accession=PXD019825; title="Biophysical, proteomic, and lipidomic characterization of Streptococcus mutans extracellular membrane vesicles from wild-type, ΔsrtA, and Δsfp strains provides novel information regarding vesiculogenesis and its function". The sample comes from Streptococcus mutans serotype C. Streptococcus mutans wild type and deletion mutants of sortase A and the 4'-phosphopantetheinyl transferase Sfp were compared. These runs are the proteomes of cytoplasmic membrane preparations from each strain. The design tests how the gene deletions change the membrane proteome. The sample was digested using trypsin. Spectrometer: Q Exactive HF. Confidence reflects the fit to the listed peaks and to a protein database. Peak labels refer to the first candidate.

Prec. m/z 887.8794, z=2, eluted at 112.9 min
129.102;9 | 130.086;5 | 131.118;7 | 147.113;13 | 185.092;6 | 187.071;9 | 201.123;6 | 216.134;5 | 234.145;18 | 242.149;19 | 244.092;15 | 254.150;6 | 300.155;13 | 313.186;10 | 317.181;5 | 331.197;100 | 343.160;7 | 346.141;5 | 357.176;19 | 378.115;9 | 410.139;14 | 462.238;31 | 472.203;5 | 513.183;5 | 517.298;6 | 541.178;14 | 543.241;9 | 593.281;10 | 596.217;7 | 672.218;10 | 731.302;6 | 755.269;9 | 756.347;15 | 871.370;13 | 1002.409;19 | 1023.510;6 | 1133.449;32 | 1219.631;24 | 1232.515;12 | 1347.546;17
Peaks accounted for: {"129.10": "y1-H2O", "130.09": "y1-NH3", "147.11": "y1", "185.09": "internal PS", "187.07": "b2", "216.13": "y2-H2O", "234.15": "y2", "242.15": "internal LQ", "244.09": "internal QD", "300.16": "b3", "313.19": "y3-H2O", "331.20": "y3", "343.16": "internal QDV", "346.14": "internal DVM", "357.18": "internal DLQ", "378.12": "internal MMD", "410.14": "internal MDY", "462.24": "y4", "472.20": "internal DLQD", "541.18": "internal MMDY", "543.24": "b5", "593.28": "y5", "756.35": "y6", "871.37": "y7", "1002.41": "y8", "1133.45": "y9", "1232.52": "y10", "1347.55": "y11"}
Candidates, best first:
1. ADLQDVMMDYMMPSK - very high, 99%
Precursor error: -0.2 ppm | Explained intensity: 82% | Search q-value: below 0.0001 | Protein match: D-alanine--D-alanyl carrier protein ligase (dltA, Q53526) | Location: 475-489 | Organism: Streptococcus mutans